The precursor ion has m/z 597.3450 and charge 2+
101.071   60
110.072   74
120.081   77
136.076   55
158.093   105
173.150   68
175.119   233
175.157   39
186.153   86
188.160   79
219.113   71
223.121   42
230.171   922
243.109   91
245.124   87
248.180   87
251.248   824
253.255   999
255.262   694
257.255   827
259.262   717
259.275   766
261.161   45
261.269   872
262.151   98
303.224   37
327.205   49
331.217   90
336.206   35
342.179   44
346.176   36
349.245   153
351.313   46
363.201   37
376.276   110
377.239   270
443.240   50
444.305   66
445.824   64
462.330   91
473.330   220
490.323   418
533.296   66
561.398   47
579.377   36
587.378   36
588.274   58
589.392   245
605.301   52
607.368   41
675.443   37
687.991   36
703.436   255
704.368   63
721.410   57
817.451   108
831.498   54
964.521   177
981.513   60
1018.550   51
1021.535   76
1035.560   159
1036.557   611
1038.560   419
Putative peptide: (+229.16)-FIVNQTSR, good, 90%
Modifications: a TMT 6/10/11-plex tag on the N-terminus; Calculated monoisotopic mass: 1192.6767 Da; Intensity explained: 28%; Backbone bonds with an ion: 7 of 7; Precursor neutral mass: 1192.675 Da
Labelled peaks: 101.071 (immonium Q), 120.081 (immonium F), 158.093 (y1-NH3), 175.119 (y1), 230.171 (intact tag), 245.124 (y2-NH3), 262.151 (y2), 346.176 (y3-NH3), 349.245 (a1), 363.201 (y3), 377.239 (b1), 462.330 (a2), 490.323 (b2), 561.398 (a3), 588.274 (y5-NH3), 589.392 (b3), 605.301 (y5), 675.443 (a4), 703.436 (b4), 704.368 (y6), 817.451 (y7), 831.498 (b5)

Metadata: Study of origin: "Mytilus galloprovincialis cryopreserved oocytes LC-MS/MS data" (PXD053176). Species: Mytilus galloprovincialis. The sample: material: oocytes; multiplexed conditions: seawater control, DMSO 1.5 M, ethylene glycol 1.5 M, each cryoprotectant with flash freezing or monitored slow freezing; fraction: 7. Enzyme used for proteolysis: trypsin. The spectra were recorded on LTQ Orbitrap Elite.